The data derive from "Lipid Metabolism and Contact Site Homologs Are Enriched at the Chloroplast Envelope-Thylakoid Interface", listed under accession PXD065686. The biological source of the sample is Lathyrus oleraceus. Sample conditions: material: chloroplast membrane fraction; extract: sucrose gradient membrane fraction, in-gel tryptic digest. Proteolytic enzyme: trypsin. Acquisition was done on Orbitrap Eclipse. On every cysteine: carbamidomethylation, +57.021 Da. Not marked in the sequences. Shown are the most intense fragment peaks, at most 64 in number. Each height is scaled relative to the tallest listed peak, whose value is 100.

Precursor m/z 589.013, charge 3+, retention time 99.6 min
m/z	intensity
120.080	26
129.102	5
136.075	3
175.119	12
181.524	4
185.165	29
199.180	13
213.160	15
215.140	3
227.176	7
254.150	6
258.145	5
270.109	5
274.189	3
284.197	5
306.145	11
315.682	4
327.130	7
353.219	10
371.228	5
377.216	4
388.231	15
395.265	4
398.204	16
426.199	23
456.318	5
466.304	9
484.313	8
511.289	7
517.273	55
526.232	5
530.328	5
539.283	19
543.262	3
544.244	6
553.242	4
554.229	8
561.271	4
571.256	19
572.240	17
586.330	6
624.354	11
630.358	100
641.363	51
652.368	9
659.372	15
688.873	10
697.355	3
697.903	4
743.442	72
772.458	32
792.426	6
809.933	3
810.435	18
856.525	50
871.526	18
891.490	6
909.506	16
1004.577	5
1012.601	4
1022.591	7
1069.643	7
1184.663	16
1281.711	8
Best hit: LVASLPN[Deamidated]GGVLLLENVR
Confidence in the match: 0.99
Chemical formula: C79H137N21O24; Explained intensity: 70%; Cleavages seen: 14 of 16; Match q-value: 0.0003; From protein: Phosphoglycerate kinase (KIW84_010283, A0A9D5B9J8); Measured neutral mass: 1764.017 Da
Peaks accounted for:
y1 175.119
a2 185.165
int LL-CO 199.180
b2 213.160
int LL 227.176
int VAS 258.145
int PN[Deamidated]G 270.109
y2 274.189
b3 284.197
y5++ 315.682
int PN[Deamidated]GG 327.130
b4-H2O 353.219
b4 371.228
y3 388.231
int PN[Deamidated]GGV 426.199
a5 456.318
b5-H2O 466.304
b5 484.313
y4 517.273
int PN[Deamidated]GGVL 539.283
y5 630.358
y12++ 641.363
y13++ 697.903
y6 743.442
b9-H2O 792.426
b9 810.435
y7 856.525
b10-H2O 891.490
b10 909.506
b11-H2O 1004.577
b11 1022.591
y10 1069.643
y11 1184.663
y12 1281.711